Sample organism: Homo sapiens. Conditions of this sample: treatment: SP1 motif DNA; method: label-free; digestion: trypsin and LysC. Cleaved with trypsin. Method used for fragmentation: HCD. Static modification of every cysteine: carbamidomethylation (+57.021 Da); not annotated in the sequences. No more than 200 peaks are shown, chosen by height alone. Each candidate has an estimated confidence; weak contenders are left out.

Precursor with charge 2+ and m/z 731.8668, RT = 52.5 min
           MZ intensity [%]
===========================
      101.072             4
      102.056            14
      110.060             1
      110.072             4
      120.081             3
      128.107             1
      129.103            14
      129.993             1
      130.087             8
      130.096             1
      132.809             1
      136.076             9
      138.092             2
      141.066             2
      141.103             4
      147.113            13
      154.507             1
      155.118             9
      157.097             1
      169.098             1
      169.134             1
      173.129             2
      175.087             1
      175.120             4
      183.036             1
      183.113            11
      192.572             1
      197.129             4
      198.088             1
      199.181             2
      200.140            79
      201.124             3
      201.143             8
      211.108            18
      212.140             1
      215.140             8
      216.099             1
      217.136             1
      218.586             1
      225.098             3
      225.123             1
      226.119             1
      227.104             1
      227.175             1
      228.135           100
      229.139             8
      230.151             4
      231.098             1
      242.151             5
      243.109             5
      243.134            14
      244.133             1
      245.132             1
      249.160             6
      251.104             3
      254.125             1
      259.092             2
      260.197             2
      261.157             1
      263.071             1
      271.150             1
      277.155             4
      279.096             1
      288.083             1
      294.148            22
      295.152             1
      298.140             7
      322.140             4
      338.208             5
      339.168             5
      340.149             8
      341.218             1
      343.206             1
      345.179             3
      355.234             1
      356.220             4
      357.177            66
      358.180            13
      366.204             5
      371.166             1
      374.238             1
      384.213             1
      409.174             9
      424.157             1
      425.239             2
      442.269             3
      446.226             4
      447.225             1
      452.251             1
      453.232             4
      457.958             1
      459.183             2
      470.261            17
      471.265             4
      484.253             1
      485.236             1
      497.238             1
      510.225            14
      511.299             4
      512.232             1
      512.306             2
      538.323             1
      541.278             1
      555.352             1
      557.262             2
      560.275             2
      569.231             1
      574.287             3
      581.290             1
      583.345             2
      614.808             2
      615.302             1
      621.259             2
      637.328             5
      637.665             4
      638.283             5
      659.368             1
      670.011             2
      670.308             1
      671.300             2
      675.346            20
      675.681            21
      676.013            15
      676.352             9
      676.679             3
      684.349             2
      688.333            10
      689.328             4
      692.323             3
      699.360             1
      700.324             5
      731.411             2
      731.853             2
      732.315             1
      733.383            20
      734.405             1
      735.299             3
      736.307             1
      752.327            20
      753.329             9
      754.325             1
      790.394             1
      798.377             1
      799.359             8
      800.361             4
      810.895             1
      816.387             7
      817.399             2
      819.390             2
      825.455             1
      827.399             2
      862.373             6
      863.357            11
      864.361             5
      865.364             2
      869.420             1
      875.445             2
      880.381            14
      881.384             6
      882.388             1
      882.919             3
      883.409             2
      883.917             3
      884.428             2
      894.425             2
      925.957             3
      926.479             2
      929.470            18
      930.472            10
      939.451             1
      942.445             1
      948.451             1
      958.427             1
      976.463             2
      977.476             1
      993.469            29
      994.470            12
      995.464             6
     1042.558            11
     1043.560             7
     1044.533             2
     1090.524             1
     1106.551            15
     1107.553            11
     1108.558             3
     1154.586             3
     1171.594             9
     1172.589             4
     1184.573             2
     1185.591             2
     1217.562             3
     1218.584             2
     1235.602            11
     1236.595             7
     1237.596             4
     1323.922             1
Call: NLEILQNQTDM[Oxidation]K
Assignment confidence: confident
Alternatives: none in contention
PTMs: oxidation on M11
Elemental formula: C60H103N17O23S
Theoretical neutral mass: 1461.7133 Da
Share of listed intensity explained: 69%
Bonds covered: 10 of 11
Source protein: DNA mismatch repair protein Msh3 (MSH3, P20585)
Position in protein: 544-555
Observed mass: 1461.719 Da
Peak assignments:
mz,ion
101.072,immonium Q
102.056,immonium E
129.103,y1-H2O
130.087,y1-NH3
147.113,y1
199.181,internal IL-CO
200.140,a2
201.143,a2 isotope
211.108,b2-NH3
215.140,internal LE-CO
225.123,internal LE-H2O
227.175,internal IL
228.135,b2
229.139,b2 isotope
230.151,y2-CH4SO
242.151,internal LQ
243.109,internal QN
243.134,internal LE
263.071,internal DM[Oxidation]
294.148,y2
295.152,y2 isotope
338.208,internal LEI-H2O
339.168,b3-H2O
340.149,b3-NH3
345.179,y3-CH4SO
355.234,internal ILQ
356.220,internal LEI
357.177,b3
358.180,b3 isotope
371.166,internal QNQ
409.174,y3
442.269,a4
446.226,y4-CH4SO
447.225,y4-CH4SO isotope
452.251,b4-H2O
453.232,b4-NH3
459.183,internal NQTD
470.261,b4
471.265,b4 isotope
484.253,internal LQNQ
497.238,y8++
510.225,y4
555.352,a5
574.287,y5-CH4SO
583.345,b5
621.259,y5-NH3
638.283,y5
735.299,y6-NH3
736.307,y6-NH3 isotope
752.327,y6
753.329,y6 isotope
754.325,y6 2nd isotope
816.387,y7-CH4SO
825.455,b7
862.373,y7-H2O
863.357,y7-NH3
864.361,y7-NH3 isotope
865.364,y7-NH3 2nd isotope
880.381,y7
881.384,y7 isotope
882.388,y7 2nd isotope
929.470,y8-CH4SO
930.472,y8-CH4SO isotope
993.469,y8
994.470,y8 isotope
995.464,y8 2nd isotope
1042.558,y9-CH4SO
1043.560,y9-CH4SO isotope
1106.551,y9
1107.553,y9 isotope
1108.558,y9 2nd isotope
1171.594,y10-CH4SO
1172.589,y10-CH4SO isotope
1235.602,y10
1236.595,y10 isotope
1237.596,y10 2nd isotope